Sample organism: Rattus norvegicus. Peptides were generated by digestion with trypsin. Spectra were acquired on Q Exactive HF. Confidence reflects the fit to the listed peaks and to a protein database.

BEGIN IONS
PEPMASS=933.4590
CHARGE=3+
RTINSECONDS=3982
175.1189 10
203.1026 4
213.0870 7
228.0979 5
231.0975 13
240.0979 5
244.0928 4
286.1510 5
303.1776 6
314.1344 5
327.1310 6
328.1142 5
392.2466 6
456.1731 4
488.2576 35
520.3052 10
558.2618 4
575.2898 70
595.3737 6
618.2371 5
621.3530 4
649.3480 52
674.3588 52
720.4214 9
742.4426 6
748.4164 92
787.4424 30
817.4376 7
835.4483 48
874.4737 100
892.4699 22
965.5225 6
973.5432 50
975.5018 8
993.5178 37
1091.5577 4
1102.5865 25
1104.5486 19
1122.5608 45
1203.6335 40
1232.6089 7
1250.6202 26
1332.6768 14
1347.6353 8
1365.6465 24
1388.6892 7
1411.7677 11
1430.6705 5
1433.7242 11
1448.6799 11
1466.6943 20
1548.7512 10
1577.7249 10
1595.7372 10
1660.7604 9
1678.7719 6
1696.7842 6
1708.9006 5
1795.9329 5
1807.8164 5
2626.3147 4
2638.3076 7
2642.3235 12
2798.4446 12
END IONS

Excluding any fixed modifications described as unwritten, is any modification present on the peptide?
Reportable modification: yes; a TMTpro tag on the N-terminus.

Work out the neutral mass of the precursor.
In daltons, 2797.355, from (m/z − 1.00728) × 3.

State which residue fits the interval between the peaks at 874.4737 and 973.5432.
The two peaks differ by 99.0695; this matches valine (V), residue mass 99.0684.

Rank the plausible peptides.
[+304.2071]-SQEVSGTEQDTETEVSLVSGQQR (prob. 0.99)

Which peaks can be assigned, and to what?
175.12 y1, 303.18 y2, 488.26 y4, 575.29 y5, 674.36 y6, 787.44 y7, 874.47 y8, 973.54 y9, 1102.59 y10, 1203.63 y11, 1332.68 y12, 1433.72 y13, 1548.75 y14, 392.25 b1, 520.31 b2, 649.35 b3, 748.42 b4, 835.45 b5, 892.47 b6, 993.52 b7, 1122.56 b8, 1250.62 b9, 1365.65 b10, 1466.69 b11, 1595.74 b12, 1696.78 b13, 286.15 y2-17, 558.26 y5-17, 817.44 b5-18, 975.50 b7-18, 1104.55 b8-18, 1232.61 b9-18, 1347.64 b10-18, 1448.68 b11-18, 1577.72 b12-18, 1678.77 b13-18, 1807.82 b14-18, 621.35 a3, 720.42 a4, 965.52 a7, 203.10 int TE-28, 213.09 int TE-18, 231.10 int TE, 244.09 int QD

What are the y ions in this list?
y1, y2, y4, y5, y6, y7, y8, y9, y10, y11, y12, y13 and y14.